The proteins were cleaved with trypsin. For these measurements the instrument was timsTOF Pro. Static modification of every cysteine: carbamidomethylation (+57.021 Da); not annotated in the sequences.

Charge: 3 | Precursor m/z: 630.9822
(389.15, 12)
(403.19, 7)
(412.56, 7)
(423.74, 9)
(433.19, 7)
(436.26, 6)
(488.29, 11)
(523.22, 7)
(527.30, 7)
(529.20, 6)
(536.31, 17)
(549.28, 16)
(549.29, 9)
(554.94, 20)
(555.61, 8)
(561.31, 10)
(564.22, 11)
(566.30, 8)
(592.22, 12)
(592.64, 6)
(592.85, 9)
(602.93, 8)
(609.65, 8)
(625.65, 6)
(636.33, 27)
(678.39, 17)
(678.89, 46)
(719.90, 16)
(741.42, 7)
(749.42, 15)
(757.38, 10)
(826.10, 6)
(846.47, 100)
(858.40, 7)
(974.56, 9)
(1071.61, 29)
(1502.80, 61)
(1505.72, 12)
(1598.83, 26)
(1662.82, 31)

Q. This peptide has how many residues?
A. Residue count: 17.

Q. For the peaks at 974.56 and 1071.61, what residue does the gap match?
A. The gap comes to 97.05. The residue that fits is proline (P), residue mass 97.05.

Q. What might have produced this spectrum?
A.
  DLCM[Oxidation]GNIPKPLSTATTR (99%)

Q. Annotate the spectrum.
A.
b3: 389.15
y8^2+: 423.74
y10-18^2+: 527.30
b5-64: 529.20
y10^2+: 536.31
y5: 549.29
y15^3+: 554.94
y16^3+: 592.64
y11^2+: 592.85
parent-64^3+: 609.65
y6: 636.33
y13^2+: 678.39
y7: 749.42
y8: 846.47
y9: 974.56
y10: 1071.61
y14: 1502.80
y15-64: 1598.83
y15: 1662.82